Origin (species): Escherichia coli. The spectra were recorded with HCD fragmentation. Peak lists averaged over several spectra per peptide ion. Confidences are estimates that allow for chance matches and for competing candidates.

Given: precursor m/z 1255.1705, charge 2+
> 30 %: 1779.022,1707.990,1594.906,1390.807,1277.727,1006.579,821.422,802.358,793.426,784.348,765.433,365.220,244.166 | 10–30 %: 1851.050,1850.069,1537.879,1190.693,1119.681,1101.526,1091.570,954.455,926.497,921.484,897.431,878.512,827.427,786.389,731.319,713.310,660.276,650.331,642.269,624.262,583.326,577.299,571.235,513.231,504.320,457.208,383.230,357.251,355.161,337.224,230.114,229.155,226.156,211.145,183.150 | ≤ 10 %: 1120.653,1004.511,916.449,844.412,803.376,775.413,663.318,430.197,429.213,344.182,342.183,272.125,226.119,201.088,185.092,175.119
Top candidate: EAATDTAAALGFISAIGAIGGFFIPK
Confidence: 99%
Formula: C117H181N27O34
Bonds covered: 16 of 25
Order not shown by the fragments: E1-A2, T4-A7, A15-I16, G17-A18, G20-F22, P25-K26
Marked peaks: 244.166 y2 +PK; 357.251 y3 +I; 504.320 y4 +F; 765.433 y7 +GGF; 878.512 y8 +I; 1006.579 y10 +GA; 1190.693 y12 +AI; 1277.727 y13 +S; 1390.807 y14 +I; 1537.879 y15 +F; 1594.906 y16 +G; 1707.990 y17 +L; 1779.022 y18 +A; 1850.069 y19 +A; 201.088 b2 +EA; 272.125 b3 +A; 660.276 b7; 731.319 b8 +A; 802.358 b9 +A; 226.156 y2-H2O; 355.161 b4-H2O; 571.235 b6-H2O; 642.269 b7-H2O; 713.310 b8-H2O; 784.348 b9-H2O; 897.431 b10-H2O; 954.455 b11-H2O; 1101.526 b12-H2O; 183.150 int IP-CO; 211.145 int IP; 1851.050 y19 13C